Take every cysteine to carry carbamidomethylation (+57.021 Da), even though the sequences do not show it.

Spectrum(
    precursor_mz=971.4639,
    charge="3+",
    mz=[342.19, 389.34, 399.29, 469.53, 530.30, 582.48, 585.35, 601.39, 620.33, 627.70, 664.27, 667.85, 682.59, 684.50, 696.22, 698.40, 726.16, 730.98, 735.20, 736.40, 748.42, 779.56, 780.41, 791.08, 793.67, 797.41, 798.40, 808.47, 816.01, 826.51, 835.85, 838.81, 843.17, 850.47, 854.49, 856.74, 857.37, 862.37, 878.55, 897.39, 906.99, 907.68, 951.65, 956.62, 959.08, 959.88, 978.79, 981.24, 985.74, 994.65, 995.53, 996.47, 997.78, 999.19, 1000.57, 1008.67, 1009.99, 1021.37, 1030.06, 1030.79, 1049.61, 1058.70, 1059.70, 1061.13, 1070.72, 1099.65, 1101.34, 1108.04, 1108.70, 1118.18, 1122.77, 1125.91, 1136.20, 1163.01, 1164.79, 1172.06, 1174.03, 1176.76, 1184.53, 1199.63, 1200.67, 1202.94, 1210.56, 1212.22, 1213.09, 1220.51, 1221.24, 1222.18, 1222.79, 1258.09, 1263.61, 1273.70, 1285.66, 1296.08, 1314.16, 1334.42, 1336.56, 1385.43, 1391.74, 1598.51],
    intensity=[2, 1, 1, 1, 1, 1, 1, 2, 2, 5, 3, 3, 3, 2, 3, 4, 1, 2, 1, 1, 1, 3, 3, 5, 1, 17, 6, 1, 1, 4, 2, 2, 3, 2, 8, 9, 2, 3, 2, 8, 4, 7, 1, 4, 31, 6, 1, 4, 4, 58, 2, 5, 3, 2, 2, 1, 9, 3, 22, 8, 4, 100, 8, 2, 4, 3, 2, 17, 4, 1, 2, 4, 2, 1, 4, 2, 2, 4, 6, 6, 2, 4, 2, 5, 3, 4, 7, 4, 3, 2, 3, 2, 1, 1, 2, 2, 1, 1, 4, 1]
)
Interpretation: AVDLADLVGAAPAELTAASS(ph)KLS(ph)AGSGPGR, low, 40% / AVDLADLVGAAPAELTAAS(ph)SKLS(ph)AGSGPGR, very low, 30% / AVDLADLVGAAPAELTAAS(ph)S(ph)KLSAGSGPGR, very low, 15%
The peaks do not settle the modification site.
Measured neutral mass: 2911.370 Da
Peak assignments (best match):
* 1263.61 = y12
* 667.85 = y13++
* 959.08 = y19++
* 994.65 = y20++
* 1030.06 = y21++
* 1058.70 = y22++
* 1108.04 = y23++
* 698.40 = b7
* 797.41 = b8
* 854.49 = b9
* 996.47 = b11
* 1220.51 = b25++
* 981.24 = y21-H3PO4++
* 1009.99 = y22-H3PO4++
* 897.39 = a10
* 798.40 = b8 iso1

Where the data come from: Proteins were proteolysed with trypsin. Spectra were acquired on LTQ Orbitrap. Expect fragment mass errors of up to 0.5 m/z.